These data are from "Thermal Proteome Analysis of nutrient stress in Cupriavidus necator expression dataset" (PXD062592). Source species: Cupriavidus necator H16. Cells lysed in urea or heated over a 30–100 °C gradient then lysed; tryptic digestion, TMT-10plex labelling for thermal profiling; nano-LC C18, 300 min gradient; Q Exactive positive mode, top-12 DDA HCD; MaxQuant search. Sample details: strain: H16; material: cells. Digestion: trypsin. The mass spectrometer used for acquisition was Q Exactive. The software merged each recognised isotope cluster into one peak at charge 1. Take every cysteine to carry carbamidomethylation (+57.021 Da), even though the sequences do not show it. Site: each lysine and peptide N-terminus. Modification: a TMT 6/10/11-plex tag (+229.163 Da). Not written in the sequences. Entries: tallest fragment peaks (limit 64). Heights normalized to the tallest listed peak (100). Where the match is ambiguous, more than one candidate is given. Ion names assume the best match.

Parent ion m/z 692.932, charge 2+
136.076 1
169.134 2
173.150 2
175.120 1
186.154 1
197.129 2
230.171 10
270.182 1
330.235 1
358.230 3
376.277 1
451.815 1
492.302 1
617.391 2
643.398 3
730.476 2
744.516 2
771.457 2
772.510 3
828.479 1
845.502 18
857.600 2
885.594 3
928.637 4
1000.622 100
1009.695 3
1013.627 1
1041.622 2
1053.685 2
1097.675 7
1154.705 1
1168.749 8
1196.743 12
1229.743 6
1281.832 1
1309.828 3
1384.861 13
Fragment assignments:
mz,ion
358.230,b1
772.510,b3
885.594,b4
1000.622,b5
1097.675,b6
1196.743,b7
1309.828,b8
270.182,y3-H2O
492.302,b5-NH3++
330.235,a1
744.516,a3
857.600,a4
1168.749,a7
1281.832,a8
1384.861,parent
169.134,internal-PV-CO
197.129,internal-PV
643.398,internal-GKLD
230.171,tag ion
Ranking:
  QGKLDPVLG 0.99
PTMs: only the fixed ones | Intensity explained: 78% | Bonds covered: 7 of 8 | Protein match: ATP-dependent Clp protease ATP-binding subunit (clpC2, Q0K1F3) | Protein positions: 260-268 | Precursor neutral mass: 1383.849 Da | Residues the ladder does not order: G2-K3